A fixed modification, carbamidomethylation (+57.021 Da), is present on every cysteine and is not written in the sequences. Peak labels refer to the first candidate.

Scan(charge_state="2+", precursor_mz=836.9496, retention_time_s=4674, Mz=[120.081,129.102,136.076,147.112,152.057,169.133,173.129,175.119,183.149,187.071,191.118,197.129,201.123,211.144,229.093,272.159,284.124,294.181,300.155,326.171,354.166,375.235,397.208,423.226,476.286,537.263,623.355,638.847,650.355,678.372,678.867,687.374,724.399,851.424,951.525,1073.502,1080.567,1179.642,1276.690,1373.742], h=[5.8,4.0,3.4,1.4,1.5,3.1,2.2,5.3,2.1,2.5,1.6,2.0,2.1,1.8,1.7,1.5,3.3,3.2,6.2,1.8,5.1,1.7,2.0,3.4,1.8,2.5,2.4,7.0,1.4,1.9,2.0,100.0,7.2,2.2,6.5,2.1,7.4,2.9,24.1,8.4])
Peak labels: {"175.119": "y1+ +R", "375.235": "y3+ +SI", "476.286": "y4+ +T", "623.355": "y5+ +F", "724.399": "y6+ +T", "951.525": "y8+ +NI", "1080.567": "y9+ +E", "1179.642": "y10+ +V", "1276.690": "y11+ +P", "638.847": "y11++", "1373.742": "y12+ +P", "687.374": "y12++", "187.071": "b2+ +AD", "300.155": "b3+ +L", "397.208": "b4+ +P", "678.372": "y12-H2O++", "678.867": "y12-NH3++", "272.159": "a3+", "169.133": "int PV-CO", "173.129": "int SI-CO", "183.149": "int LP-CO", "197.129": "int PV", "201.123": "int SI", "211.144": "int LP", "294.181": "int PPV", "326.171": "int DLP", "423.226": "int DLPP", "537.263": "int PPVEN", "650.355": "int PPVENI", "120.081": "imm F"}
Putative peptide: ADLPPVENITFTSIR - secure, 99%
Mods: none; Calculated mass: 1671.8832 Da; Precursor mass error: +0.9 ppm; Explained intensity: 89%; Bonds covered: 11 of 14; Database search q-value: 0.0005; Protein match: K Homology domain-containing protein (Esi_0037_0044, D8LLL1); Location: 542-556; Taxon: Ectocarpus siliculosus; Neutral mass: 1671.885 Da; Cleavage: one end was not made by the enzyme; Order not fixed by the main ion series: A1-D2, N8-I9, S13-I14

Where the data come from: Sample source (organism): Ectocarpus siliculosus. Sample conditions: strain: Ec32; material: histones from isolated nuclei; extract: acid-extracted histones, SDS-PAGE gel band, protease digest. The peptides result from digestion with trypsin. Acquisition: HCD on Q Exactive HF-X.